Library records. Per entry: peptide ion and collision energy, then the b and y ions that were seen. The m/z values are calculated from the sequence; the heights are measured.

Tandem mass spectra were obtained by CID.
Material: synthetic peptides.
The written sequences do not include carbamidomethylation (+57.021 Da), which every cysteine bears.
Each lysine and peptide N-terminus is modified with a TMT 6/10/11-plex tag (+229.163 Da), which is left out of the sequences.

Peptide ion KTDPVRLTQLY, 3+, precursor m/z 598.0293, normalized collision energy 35
mz 344.742 intensity 2 b2^2
mz 402.255 intensity 100 b3^2
mz 500.316 intensity 7 b5^2
mz 749.461 intensity 7 b9^2
mz 803.503 intensity 2 b3
mz 806.003 intensity 6 b10^2
mz 989.578 intensity 29 y8

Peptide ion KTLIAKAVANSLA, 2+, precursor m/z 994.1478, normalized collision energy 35
mz 587.428 intensity 13 b1
mz 645.357 intensity 2 y7
mz 650.414 intensity 1 y11^2
mz 671.973 intensity 41 b6^2
mz 688.476 intensity 7 b2
mz 700.937 intensity 3 y12^2
mz 707.492 intensity 61 b7^2
mz 757.026 intensity 100 b8^2
mz 792.544 intensity 34 b9^2
mz 801.560 intensity 16 b3
mz 849.566 intensity 91 b10^2
mz 893.082 intensity 98 b11^2
mz 914.644 intensity 26 b4
mz 949.624 intensity 95 b12^2
mz 1002.615 intensity 8 y8
mz 1073.652 intensity 17 y9
mz 1186.736 intensity 8 y10
mz 1299.820 intensity 5 y11
mz 1342.939 intensity 5 b6
mz 1400.867 intensity 10 y12
mz 1413.976 intensity 5 b7
mz 1513.044 intensity 3 b8
mz 1584.082 intensity 2 b9

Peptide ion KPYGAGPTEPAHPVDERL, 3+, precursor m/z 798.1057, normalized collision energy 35
mz 288.203 intensity 5 y2
mz 294.218 intensity 1 b1^2
mz 417.246 intensity 39 y3
mz 424.276 intensity 2 b3^2
mz 433.230 intensity 3 y7^2
mz 452.786 intensity 5 b4^2
mz 488.305 intensity 6 b5^2
mz 516.816 intensity 9 b6^2
mz 517.275 intensity 10 y9^2
mz 532.273 intensity 2 y4
mz 565.342 intensity 2 b7^2
mz 581.796 intensity 2 y10^2
mz 587.428 intensity 20 b1
mz 615.866 intensity 16 b8^2
mz 631.341 intensity 3 y5
mz 632.320 intensity 2 y11^2
mz 680.846 intensity 65 y12^2
mz 684.481 intensity 2 b2
mz 709.357 intensity 7 y13^2
mz 728.394 intensity 52 y6
mz 744.876 intensity 6 y14^2
mz 764.432 intensity 27 b11^2
mz 773.386 intensity 4 y15^2
mz 832.962 intensity 37 b12^2
mz 847.544 intensity 3 b3
mz 865.453 intensity 8 y7
mz 881.488 intensity 1 b13^2
mz 903.444 intensity 8 y17^2
mz 904.566 intensity 5 b4
mz 931.022 intensity 3 b14^2
mz 936.490 intensity 3 y8
mz 975.603 intensity 10 b5
mz 988.536 intensity 100 b15^2
mz 1032.624 intensity 10 b6
mz 1033.542 intensity 38 y9
mz 1053.057 intensity 6 b16^2
mz 1131.108 intensity 2 b17^2
mz 1162.585 intensity 2 y10
mz 1230.725 intensity 2 b8
mz 1263.633 intensity 1 y11
mz 1359.767 intensity 11 b9
mz 1360.686 intensity 9 y12
mz 1417.707 intensity 2 y13
mz 1527.857 intensity 4 b11
mz 1805.882 intensity 3 y17

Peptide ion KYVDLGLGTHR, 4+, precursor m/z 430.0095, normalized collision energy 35
mz 156.593 intensity 2 y2^2
mz 175.119 intensity 4 y1
mz 207.116 intensity 1 y3^2
mz 235.627 intensity 8 y4^2
mz 292.169 intensity 6 y5^2
mz 294.218 intensity 2 b1^2
mz 312.178 intensity 10 y2
mz 320.680 intensity 6 y6^2
mz 375.749 intensity 3 b2^2
mz 377.222 intensity 14 y7^2
mz 413.226 intensity 8 y3
mz 470.247 intensity 42 y4
mz 482.797 intensity 73 b4^2
mz 514.973 intensity 5 b10^3
mz 539.339 intensity 12 b5^2
mz 565.801 intensity 4 y10^2
mz 567.850 intensity 100 b6^2
mz 583.331 intensity 3 y5
mz 624.392 intensity 18 b7^2
mz 640.353 intensity 3 y6
mz 652.903 intensity 5 b8^2
mz 703.426 intensity 2 b9^2

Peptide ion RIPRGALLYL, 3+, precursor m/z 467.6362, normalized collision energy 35
mz 295.165 intensity 10 y2
mz 376.758 intensity 2 b4^2
mz 403.250 intensity 1 y7^2
mz 440.788 intensity 1 b6^2
mz 497.330 intensity 17 b7^2
mz 553.872 intensity 80 b8^2
mz 635.403 intensity 100 b9^2

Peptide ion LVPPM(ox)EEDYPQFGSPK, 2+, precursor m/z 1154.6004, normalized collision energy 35
mz 343.254 intensity 11 b1
mz 376.276 intensity 6 y1
mz 442.323 intensity 52 b2
mz 473.328 intensity 35 y2
mz 560.361 intensity 2 y3
mz 617.382 intensity 13 y4
mz 763.372 intensity 2 y11^2
mz 764.450 intensity 13 y5
mz 783.464 intensity 2 b5
mz 836.890 intensity 6 y12^2
mz 885.416 intensity 10 y13^2
mz 892.509 intensity 8 y6
mz 912.506 intensity 4 b6
mz 933.943 intensity 59 y14^2
mz 983.477 intensity 11 y15^2
mz 989.562 intensity 40 y7
mz 1041.549 intensity 10 b7
mz 1267.652 intensity 9 y9
mz 1319.639 intensity 31 b9
mz 1396.695 intensity 6 y10
mz 1525.737 intensity 2 y11
mz 1544.750 intensity 6 b11
mz 1672.773 intensity 3 y12
mz 1691.819 intensity 6 b12
mz 1748.840 intensity 9 b13
mz 1769.825 intensity 4 y13
mz 1835.872 intensity 13 b14
mz 1866.878 intensity 100 y14
mz 1932.925 intensity 3 b15
mz 1965.947 intensity 8 y15